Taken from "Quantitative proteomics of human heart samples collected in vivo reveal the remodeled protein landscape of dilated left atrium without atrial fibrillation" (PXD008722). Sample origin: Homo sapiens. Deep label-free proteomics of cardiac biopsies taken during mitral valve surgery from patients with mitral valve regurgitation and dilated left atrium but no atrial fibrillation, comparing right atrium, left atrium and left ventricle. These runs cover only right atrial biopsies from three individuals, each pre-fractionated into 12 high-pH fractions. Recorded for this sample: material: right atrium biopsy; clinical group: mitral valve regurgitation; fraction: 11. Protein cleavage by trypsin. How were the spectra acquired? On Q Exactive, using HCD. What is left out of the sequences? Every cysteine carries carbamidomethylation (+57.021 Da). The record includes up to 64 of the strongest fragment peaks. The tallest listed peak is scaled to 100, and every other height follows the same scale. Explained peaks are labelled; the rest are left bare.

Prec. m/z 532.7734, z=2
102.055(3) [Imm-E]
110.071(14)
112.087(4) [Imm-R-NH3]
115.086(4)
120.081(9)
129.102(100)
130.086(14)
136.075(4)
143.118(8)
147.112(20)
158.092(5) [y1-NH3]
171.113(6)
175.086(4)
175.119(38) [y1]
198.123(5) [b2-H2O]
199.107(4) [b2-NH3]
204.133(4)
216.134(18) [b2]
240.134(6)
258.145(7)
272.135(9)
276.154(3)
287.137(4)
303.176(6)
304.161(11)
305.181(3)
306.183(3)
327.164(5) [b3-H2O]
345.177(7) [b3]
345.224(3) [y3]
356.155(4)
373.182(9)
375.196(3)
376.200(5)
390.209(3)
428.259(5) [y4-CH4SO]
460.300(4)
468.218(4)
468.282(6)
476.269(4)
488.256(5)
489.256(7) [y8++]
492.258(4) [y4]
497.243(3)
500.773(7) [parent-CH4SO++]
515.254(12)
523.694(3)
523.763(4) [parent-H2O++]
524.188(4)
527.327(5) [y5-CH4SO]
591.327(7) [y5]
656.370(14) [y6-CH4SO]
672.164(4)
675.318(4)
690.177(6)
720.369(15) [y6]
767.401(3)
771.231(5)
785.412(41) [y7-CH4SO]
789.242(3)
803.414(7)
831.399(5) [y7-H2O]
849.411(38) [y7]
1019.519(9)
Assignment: SKEEVM[Oxidation]AVR (prob. 0.99)
Mods: oxidation on M6 | Formula: C43H77N13O16S | Theoretical neutral mass: 1063.5332 Da | Share of listed intensity explained: 41% | Bond coverage: 7 of 8 | Protein: EVI5-like protein (EVI5L, Q96CN4) | Protein positions: 639-647 | Taxon: Homo sapiens | Measured neutral mass: 1063.532 Da